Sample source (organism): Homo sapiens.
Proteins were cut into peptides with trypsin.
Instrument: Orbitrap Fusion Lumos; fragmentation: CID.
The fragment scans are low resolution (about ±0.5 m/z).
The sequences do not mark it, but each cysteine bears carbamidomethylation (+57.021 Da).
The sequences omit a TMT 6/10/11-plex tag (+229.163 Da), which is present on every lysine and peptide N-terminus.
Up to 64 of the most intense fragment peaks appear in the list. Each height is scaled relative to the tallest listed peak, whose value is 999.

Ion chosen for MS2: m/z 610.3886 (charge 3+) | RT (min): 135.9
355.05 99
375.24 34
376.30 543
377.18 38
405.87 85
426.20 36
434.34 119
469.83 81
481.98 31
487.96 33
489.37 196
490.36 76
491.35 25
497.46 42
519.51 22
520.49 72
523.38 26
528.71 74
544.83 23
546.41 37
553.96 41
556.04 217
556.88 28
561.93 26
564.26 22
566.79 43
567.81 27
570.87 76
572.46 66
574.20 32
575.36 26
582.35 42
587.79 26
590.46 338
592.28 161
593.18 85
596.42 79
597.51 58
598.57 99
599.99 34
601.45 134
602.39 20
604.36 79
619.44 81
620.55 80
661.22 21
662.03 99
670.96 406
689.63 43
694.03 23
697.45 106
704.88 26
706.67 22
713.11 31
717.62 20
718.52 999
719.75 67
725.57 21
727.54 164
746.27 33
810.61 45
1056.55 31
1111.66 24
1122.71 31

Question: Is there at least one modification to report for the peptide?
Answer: The answer is no.

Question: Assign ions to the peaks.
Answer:
| m/z | ion |
|---|---|
| 376.30 | y1 |
| 377.18 | y1 13C |
| 405.87 | b6++ |
| 434.34 | b7++ |
| 469.83 | b8++ |
| 481.98 | y7++ |
| 489.37 | y2 |
| 490.36 | y2 13C |
| 570.87 | b10++ |
| 572.46 | y3-H2O |
| 590.46 | y3 |
| 598.57 | b4 |
| 662.03 | b12-H2O++ |
| 670.96 | b12++ |
| 689.63 | y4 |
| 697.45 | b5 |
| 718.52 | b13-H2O++ |
| 727.54 | b13++ |
| 810.61 | b6 |
| 1122.71 | b10-H2O |

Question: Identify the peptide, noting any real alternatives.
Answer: ALLAVIGADSVTLK (prob. 0.99)